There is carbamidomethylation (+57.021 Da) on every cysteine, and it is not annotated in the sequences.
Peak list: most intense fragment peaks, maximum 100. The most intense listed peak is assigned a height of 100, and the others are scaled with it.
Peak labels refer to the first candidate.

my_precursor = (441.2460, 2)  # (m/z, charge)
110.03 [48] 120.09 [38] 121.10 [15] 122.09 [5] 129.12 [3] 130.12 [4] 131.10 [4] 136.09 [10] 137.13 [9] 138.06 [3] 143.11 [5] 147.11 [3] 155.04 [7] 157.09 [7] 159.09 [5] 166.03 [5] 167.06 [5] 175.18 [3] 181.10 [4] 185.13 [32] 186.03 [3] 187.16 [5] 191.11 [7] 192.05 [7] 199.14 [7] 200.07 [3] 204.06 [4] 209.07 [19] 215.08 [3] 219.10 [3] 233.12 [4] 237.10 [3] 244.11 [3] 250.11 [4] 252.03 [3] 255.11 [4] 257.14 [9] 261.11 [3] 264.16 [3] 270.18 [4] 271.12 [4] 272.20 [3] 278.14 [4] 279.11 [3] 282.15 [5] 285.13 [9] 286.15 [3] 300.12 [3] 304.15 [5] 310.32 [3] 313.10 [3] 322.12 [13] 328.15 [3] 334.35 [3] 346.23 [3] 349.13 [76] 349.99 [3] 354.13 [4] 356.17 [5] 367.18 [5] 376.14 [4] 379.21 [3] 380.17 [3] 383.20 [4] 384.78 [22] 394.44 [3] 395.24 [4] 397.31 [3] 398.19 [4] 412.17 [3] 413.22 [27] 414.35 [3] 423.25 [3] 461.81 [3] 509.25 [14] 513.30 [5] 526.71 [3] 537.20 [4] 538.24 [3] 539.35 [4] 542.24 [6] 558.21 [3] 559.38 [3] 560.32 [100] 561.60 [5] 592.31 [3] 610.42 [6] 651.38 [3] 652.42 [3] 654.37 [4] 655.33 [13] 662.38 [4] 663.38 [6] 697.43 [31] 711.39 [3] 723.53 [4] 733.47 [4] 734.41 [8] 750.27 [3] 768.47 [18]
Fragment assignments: 110.03 [immonium H] | 120.09 [immonium F] | 185.13 [y1 or b2] | 282.15 [y2-H2O] | 300.12 [y2] | 304.15 [b3-H2O] | 322.12 [b3] | 349.13 [y5^2+ or b6^2+] | 384.78 [y6^2+] | 395.24 [y3-H2O] | 413.22 [y3] | 414.35 [y3 13C] | 560.32 [y4] | 697.43 [y5] | 768.47 [y6]
Peptide call: IAHFLDR[+10.0083], probability 99%
PTMs: a heavy SILAC label on R7
Calculated mass: 880.4795 Da
Error: -2.3 ppm
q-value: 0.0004
From protein: Eukaryotic translation initiation factor 3 subunit E (EIF3E, P60228)
Position in protein: 10-16
Species: Homo sapiens
Order not shown by the fragments: D6-R7

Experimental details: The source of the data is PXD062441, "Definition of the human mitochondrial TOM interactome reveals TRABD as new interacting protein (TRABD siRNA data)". Organism of origin: Homo sapiens. Experimental condition: strain: HEK293 Flp-In T-REx; material: whole cell lysate; medium: SILAC DMEM high glucose with 10% dialyzed FBS; time: 72 h after siRNA transfection; silac mix: TRABD siRNA versus non-targeting siRNA. The proteins were cleaved with trypsin. Acquisition details: instrument Orbitrap Ascend, fragmentation HCD. Fragments were measured at unit resolution, so match them within 0.5 m/z.